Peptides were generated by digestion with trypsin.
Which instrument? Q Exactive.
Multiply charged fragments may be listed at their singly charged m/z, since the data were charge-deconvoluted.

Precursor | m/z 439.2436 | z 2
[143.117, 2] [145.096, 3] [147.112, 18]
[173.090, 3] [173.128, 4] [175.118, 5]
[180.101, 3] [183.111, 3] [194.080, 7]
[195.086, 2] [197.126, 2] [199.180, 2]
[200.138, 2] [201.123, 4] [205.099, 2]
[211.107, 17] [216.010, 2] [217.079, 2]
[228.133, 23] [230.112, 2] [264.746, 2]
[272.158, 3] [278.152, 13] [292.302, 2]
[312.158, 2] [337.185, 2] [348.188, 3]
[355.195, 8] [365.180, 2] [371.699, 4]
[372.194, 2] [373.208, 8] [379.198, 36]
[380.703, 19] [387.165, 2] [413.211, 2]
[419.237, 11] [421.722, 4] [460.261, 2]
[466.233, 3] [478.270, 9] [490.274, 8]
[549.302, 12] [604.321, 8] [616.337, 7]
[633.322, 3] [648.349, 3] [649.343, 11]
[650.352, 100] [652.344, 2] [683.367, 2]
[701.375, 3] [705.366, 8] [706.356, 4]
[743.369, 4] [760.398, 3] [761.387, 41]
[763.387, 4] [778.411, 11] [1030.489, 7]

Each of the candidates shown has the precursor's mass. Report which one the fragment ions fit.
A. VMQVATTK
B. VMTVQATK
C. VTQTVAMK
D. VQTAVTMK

Answer: D
b and y ions matched in the spectrum: 2 for A, 2 for B, 5 for C and 8 for D.

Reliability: 0.99
Annotation: 650.352 = y6 | 761.387 = y7-NH3 | 379.198 = y3 | 228.133 = b2 | 380.703 = y7-H2O^2 | 147.112 = y1 | 211.107 = b2-NH3 | 278.152 = y2 | 549.302 = y5 | 778.411 = y7 | 478.270 = y4 | 373.208 = int(TAVT) | 201.123 = int(VT) | 173.128 = int(VT-CO) | 173.090 = int(TA) | 183.111 = int(VT-H2O) | 633.322 = y6-NH3 | 272.158 = int(TAV) | 145.096 = int(TA-CO) | 760.398 = y7-H2O | 460.261 = y4-H2O | 200.138 = a2 | 230.112 = int(QT) | 312.158 = b3-NH3